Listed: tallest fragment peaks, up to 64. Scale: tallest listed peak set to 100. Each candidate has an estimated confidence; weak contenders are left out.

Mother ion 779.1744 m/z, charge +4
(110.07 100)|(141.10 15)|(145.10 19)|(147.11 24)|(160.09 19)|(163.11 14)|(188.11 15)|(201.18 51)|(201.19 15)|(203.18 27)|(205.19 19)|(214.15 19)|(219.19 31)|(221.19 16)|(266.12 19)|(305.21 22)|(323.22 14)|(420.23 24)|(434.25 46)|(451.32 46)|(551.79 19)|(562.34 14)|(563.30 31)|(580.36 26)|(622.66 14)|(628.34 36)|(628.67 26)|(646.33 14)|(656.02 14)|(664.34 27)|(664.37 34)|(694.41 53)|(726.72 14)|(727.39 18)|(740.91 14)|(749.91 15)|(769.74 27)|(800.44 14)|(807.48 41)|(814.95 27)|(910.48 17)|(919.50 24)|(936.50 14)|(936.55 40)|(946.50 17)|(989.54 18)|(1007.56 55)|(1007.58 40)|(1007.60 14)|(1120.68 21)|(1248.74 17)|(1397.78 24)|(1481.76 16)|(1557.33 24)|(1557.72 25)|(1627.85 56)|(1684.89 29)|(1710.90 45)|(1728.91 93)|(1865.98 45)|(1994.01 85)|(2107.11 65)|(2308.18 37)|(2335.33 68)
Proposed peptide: [iTRAQ8plex]-EETPGQRPVVTETHQLAELNEK[iTRAQ8plex] 99%
Chemical formula: C120[13C]14H221N37[15N]2O45
Calculated mass: 3112.6614 Da
Precursor error: +2.3 ppm
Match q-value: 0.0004
Source protein: Serine/arginine repetitive matrix protein 2 (Srrm2, Q8BTI8)
Location: 109-130
Species: Mus musculus
Neutral mass: 3112.668 Da
Order not shown by the fragments: P4-R7, P8-V10
Fragment assignments: [(110.07, "imm. H"), (266.12, "internal HQ"), (434.25, "b1"), (451.32, "y1"), (551.79, "b7(2+)"), (562.34, "y2-H2O"), (563.30, "b2"), (580.36, "y2"), (622.66, "b14(3+)"), (646.33, "b3-H2O"), (664.34, "b3"), (694.41, "y3"), (726.72, "b17(3+)"), (740.91, "b11-H2O(2+)"), (749.91, "b11(2+)"), (769.74, "b18(3+)"), (807.48, "y4"), (919.50, "y5-NH3"), (989.54, "y6-H2O"), (1007.56, "y6"), (1397.78, "b10"), (1557.33, "p(2+)"), (1627.85, "b12"), (1710.90, "b13-H2O"), (1728.91, "b13"), (1865.98, "b14"), (1994.01, "b15"), (2107.11, "b16")]

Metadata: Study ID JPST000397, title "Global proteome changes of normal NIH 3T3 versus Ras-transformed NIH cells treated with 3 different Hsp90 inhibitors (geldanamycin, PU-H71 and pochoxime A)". The sample was sourced from Mus musculus. Proteolytic enzyme: trypsin. Run on TripleTOF 5600.